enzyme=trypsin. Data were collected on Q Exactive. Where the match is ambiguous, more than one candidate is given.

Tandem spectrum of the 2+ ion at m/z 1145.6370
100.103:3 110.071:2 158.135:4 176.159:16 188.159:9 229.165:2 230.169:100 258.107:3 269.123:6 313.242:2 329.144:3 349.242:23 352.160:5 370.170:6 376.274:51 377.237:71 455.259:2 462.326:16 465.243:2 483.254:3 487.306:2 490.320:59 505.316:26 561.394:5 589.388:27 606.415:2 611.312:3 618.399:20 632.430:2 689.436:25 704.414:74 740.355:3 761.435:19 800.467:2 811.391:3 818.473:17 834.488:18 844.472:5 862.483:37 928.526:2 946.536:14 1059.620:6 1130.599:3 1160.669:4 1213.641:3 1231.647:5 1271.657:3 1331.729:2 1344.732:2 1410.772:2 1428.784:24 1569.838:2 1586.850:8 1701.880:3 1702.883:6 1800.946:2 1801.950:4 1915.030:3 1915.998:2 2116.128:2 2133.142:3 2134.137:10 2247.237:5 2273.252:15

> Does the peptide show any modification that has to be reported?
Affirmative: a TMT 6/10/11-plex tag on the N-terminus and a TMT 6/10/11-plex tag on K17.

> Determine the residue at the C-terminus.
Lysine [K].

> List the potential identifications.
{"(tmt)-FIVDGTPGNTIQEALEK(tmt)": 0.99}

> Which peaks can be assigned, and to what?
230.17: tag ion | 258.11: int QE | 269.12: int PGN | 329.14: int QEA | 349.24: a1 | 370.17: int TPGN | 376.27: y1 | 377.24: b1 | 462.33: a2 | 483.25: int PGNTI | 487.31: y2-H2O | 490.32: b2 | 505.32: y2 | 561.39: a3 | 589.39: b3 | 611.31: int PGNTIQ | 618.40: y3 | 689.44: y4 | 704.41: b4 | 761.44: b5 | 800.47: y5-H2O | 818.47: y5 | 834.49: a6 | 844.47: b6-H2O | 862.48: b6 | 928.53: y6-H2O | 946.54: y6 | 1059.62: y7 | 1130.60: b9 | 1160.67: y8 | 1213.64: b10-H2O | 1231.65: b10 | 1331.73: y10 | 1344.73: b11 | 1410.77: y11-H2O | 1428.78: y11 | 1569.84: y13-NH3 | 1586.85: y13 | 1701.88: y14 | 1800.95: y15

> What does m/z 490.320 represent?
The ion observed at m/z 490.320 is b2. It represents the first 2 residues (FI), charge 1+.

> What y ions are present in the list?
y1, y2, y3, y4, y5, y6, y7, y8, y10, y11, y13, y14 and y15.

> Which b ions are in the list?
b1, b2, b3, b4, b5, b6, b9, b10 and b11.

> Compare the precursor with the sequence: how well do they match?
Error -1.2 ppm vs. calculated m/z 1145.6384.